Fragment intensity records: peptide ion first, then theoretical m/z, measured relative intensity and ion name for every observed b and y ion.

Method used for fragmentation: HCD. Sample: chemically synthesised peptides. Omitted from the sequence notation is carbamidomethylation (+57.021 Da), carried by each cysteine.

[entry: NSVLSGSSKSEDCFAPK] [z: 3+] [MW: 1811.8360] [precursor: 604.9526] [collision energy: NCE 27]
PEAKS
147.113, 0.073 <y1+>;
202.082, 0.144 <b2+>;
244.166, 0.161 <y2+>;
301.151, 0.240 <b3+>;
315.203, 0.021 <y3+>;
414.235, 0.022 <b4+>;
596.278, 0.070 <b12++>;
622.302, 0.049 <y5+>;
628.285, 0.024 <y11++>;
656.796, 0.223 <y12++>;
700.312, 0.629 <y13++>;
756.854, 1.000 <y14++>;
806.388, 0.463 <y15++>;
849.904, 0.173 <y16++>;
953.403, 0.082 <y8+>

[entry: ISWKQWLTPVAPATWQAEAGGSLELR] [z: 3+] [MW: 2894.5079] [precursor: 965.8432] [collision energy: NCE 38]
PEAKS
175.119, 1.000 <y1+>;
201.123, 0.433 <b2+>;
288.203, 0.622 <y2+>;
643.356, 0.168 <b5+>;
674.383, 0.191 <y6+>;
731.405, 0.603 <y7+>;
802.442, 0.834 <y8+>;
931.484, 0.566 <y9+>;
1002.521, 0.831 <y10+>;
1043.567, 0.127 <b8+>;
1130.580, 0.439 <y11+>;
1316.659, 0.316 <y12+>;
1488.744, 0.101 <y14+>;
1585.797, 0.231 <y15+>

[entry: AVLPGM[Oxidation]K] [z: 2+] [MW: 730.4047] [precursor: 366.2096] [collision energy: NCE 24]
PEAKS
147.113, 0.008 <y1+>;
171.113, 0.496 <b2+>;
224.615, 0.062 <y4++>;
281.157, 0.277 <y5++>;
284.197, 0.117 <b3+>;
294.148, 0.030 <y2+>;
330.691, 0.007 <y6++>;
351.170, 0.054 <y3+>;
448.222, 1.000 <y4+>;
561.307, 0.740 <y5+>;
660.375, 0.022 <y6+>

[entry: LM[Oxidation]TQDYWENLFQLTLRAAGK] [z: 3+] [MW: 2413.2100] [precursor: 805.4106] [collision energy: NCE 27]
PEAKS
147.113, 0.045 <y1+>;
204.134, 0.032 <y2+>;
261.127, 0.407 <b2+>;
362.174, 0.072 <b3+>;
552.830, 0.047 <y10++>;
605.260, 0.036 <b5+>;
666.393, 0.057 <y12++>;
730.915, 0.076 <y13++>;
823.954, 0.236 <y14++>;
829.525, 0.057 <y8+>;
905.486, 0.163 <y15++>;
957.584, 0.066 <y9+>;
962.999, 0.307 <y16++>;
1027.029, 0.250 <y17++>;
1077.553, 1.000 <y18++>;
1104.652, 0.093 <y10+>;
1151.070, 0.051 <y19++>;
1197.488, 0.038 <b9+>

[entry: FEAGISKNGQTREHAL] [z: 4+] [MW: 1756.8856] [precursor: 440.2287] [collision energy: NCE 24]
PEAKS
132.102, 0.178 <y1+>;
203.139, 0.063 <y2+>;
277.118, 0.189 <b2+>;
348.155, 0.011 <b3+>;
385.207, 0.022 <y10+++>;
405.177, 0.016 <b4+>;
414.218, 0.044 <y11+++>;
451.913, 0.026 <y12+++>;
456.238, 0.016 <y8++>;
470.920, 0.092 <y13+++>;
494.599, 1.000 <y14+++>;
513.260, 0.101 <y9++>;
519.259, 0.071 <b14+++>;
537.613, 0.345 <y15+++>;
542.938, 0.032 <b15+++>;
577.307, 0.035 <y10++>;
620.823, 0.150 <y11++>;
677.365, 0.013 <y12++>;
705.876, 0.090 <y13++>;
741.395, 0.016 <y14++>

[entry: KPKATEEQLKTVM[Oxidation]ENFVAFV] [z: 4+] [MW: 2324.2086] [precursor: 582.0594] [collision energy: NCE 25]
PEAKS
118.086, 0.242 <y1+>;
226.155, 0.013 <b2+>;
265.155, 0.429 <y2+>;
336.192, 0.041 <y3+>;
392.714, 0.009 <b7++>;
456.743, 0.019 <b8++>;
513.285, 0.021 <b9++>;
543.955, 0.023 <b14+++>;
577.332, 0.016 <b10++>;
581.970, 0.437 <b15+++>;
630.992, 1.000 <b16+++>;
664.015, 0.215 <b17+++>;
677.390, 0.029 <b12++>;
687.694, 0.158 <b18+++>;
750.908, 0.056 <b13++>;
815.429, 0.053 <b14++>;
872.451, 0.538 <b15++>;
945.985, 0.827 <b16++>;
995.519, 0.145 <b17++>;
1031.038, 0.346 <b18++>

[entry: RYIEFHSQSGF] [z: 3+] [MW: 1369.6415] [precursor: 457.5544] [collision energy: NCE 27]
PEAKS
166.086, 1.000 <y1+>;
223.108, 0.239 <y2+>;
310.140, 0.021 <y3+>;
320.172, 0.055 <b2+>;
423.716, 0.196 <b6++>;
433.256, 0.082 <b3+>;
467.233, 0.216 <b7++>;
531.262, 0.326 <b8++>;
562.298, 0.183 <b4+>;
574.778, 0.354 <b9++>;
603.289, 0.714 <b10++>;
709.367, 0.201 <b5+>;
846.426, 0.156 <b6+>;
933.458, 0.069 <b7+>

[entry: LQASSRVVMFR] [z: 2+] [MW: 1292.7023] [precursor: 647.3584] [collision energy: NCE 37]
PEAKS
175.119, 1.000 <y1+>;
242.150, 0.483 <b2+>;
313.187, 0.065 <b3+>;
322.187, 0.182 <y2+>;
421.248, 0.384 <b8++>;
447.753, 0.065 <y7++>;
453.228, 0.061 <y3+>;
552.296, 0.088 <y4+>;
560.303, 0.072 <b10++>;
590.816, 0.092 <y10++>;
643.352, 0.127 <b6+>;
651.365, 0.166 <y5+>;
841.489, 0.105 <b8+>;
972.530, 0.146 <b9+>;
1119.598, 0.139 <b10+>

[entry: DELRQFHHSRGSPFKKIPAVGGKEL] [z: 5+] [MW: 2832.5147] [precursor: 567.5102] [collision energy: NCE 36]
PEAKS
132.102, 0.584 <y1+>;
245.077, 0.322 <b2+>;
261.145, 0.039 <y2+>;
301.679, 0.029 <y6++>;
358.161, 0.030 <b3+>;
385.724, 0.984 <y8++>;
389.239, 0.183 <y3+>;
446.261, 0.200 <y4+>;
463.728, 0.104 <b7++>;
503.282, 1.000 <y5+>;
509.968, 0.023 <y15+++>;
514.262, 0.160 <b4+>;
516.587, 0.044 <b13+++>;
602.351, 0.655 <y6+>;
608.308, 0.363 <b15+++>;
642.321, 0.137 <b5+>;
643.895, 0.319 <y12++>;
651.006, 0.402 <b16+++>;
673.388, 0.354 <y7+>;
688.701, 0.658 <b17+++>;
725.850, 0.139 <b12++>;
744.731, 0.091 <b19+++>;
764.448, 0.053 <y15++>;
770.441, 0.463 <y8+>;
774.377, 0.048 <b13++>;
789.389, 0.193 <b6+>;
847.911, 0.303 <b14++>;
911.958, 0.633 <b15++>;
926.448, 0.124 <b7+>;
976.006, 0.098 <b16++>

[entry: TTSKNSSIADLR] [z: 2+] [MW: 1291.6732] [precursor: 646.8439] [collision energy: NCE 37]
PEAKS
175.119, 0.124 <y1+>;
203.103, 0.063 <b2+>;
288.203, 1.000 <y2+>;
403.230, 0.031 <y3+>;
418.230, 0.011 <b4+>;
474.267, 0.058 <y4+>;
502.280, 0.036 <y9++>;
532.273, 0.038 <b5+>;
545.796, 0.026 <y10++>;
587.351, 0.058 <y5+>;
596.320, 0.012 <y11++>;
619.305, 0.012 <b6+>;
674.383, 0.109 <y6+>;
706.337, 0.007 <b7+>;
761.415, 0.285 <y7+>;
819.421, 0.004 <b8+>;
875.458, 0.496 <y8+>;
1003.553, 0.071 <y9+>;
1005.485, 0.013 <b10+>;
1090.585, 0.120 <y10+>;
1191.633, 0.007 <y11+>

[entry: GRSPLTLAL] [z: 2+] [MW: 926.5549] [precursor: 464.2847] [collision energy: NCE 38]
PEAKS
132.102, 0.634 <y1+>;
199.611, 0.010 <b4++>;
203.139, 0.417 <y2+>;
214.130, 0.119 <b2+>;
256.153, 0.028 <b5++>;
301.162, 0.158 <b3+>;
306.677, 0.092 <b6++>;
363.219, 0.018 <b7++>;
398.215, 0.022 <b4+>;
511.299, 0.248 <b5+>;
612.346, 1.000 <b6+>;
725.430, 0.495 <b7+>;
796.468, 0.164 <b8+>